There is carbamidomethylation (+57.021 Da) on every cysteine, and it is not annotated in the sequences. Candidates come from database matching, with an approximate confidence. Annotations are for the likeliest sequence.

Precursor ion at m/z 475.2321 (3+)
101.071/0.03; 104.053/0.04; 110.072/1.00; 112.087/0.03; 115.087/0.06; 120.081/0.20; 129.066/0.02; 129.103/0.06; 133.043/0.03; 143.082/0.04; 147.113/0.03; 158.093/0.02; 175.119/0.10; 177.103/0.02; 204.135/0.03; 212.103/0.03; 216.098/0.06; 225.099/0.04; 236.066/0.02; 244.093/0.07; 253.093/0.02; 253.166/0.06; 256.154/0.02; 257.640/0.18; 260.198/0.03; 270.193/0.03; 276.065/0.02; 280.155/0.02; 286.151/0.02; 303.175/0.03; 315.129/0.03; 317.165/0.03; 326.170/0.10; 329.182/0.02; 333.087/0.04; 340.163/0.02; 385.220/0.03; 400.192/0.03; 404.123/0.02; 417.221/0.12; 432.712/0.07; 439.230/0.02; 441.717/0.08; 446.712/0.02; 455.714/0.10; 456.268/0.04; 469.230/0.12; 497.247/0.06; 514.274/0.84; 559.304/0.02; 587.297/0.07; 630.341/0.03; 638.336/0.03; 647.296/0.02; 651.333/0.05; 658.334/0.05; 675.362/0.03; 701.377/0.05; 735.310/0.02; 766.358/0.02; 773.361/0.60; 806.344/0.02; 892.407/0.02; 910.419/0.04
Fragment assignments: 110.072 -> imm. H, 514.274 -> y4+, 773.361 -> b7+, 257.640 -> y4++, 469.230 -> p-H2O+++, 417.221 -> y3+, 175.119 -> y1+, 455.714 -> b8++, 326.170 -> y5++, 587.297 -> b5+, 253.166 -> b2-NH3+, 497.247 -> y4-NH3+, 651.333 -> y5+, 658.334 -> b6+, 910.419 -> b8+, 225.099 -> internal DH-CO, 104.053 -> imm. M, 303.175 -> y2+, 400.192 -> y3-NH3+, 101.071 -> imm. Q, 212.103 -> internal PN, 112.087 -> imm. R-NH3, 630.341 -> a6+, 385.220 -> b3+, 270.193 -> b2+, 446.712 -> b8-H2O++, 253.093 -> internal DH, 559.304 -> a5+, 286.151 -> y2-NH3+, 340.163 -> internal PNQ, 439.230 -> b4-NH3+, 892.407 -> b8-H2O+, 647.296 -> y11-NH3++, 766.358 -> y6+, 158.093 -> y1-NH3+
Potential peptides: {"LRDAMADHPNQR": 0.99}
Calculated mass: 1422.6786 Da; Precursor mass error: -2.9 ppm; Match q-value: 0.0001; Neutral mass: 1422.674 Da

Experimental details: The origin of the sample is Myxococcus xanthus DK 1622. Recorded for this sample: strain: DK1622 derivative. Proteins were subjected to digestion with trypsin. What were the spectra measured on? Q Exactive.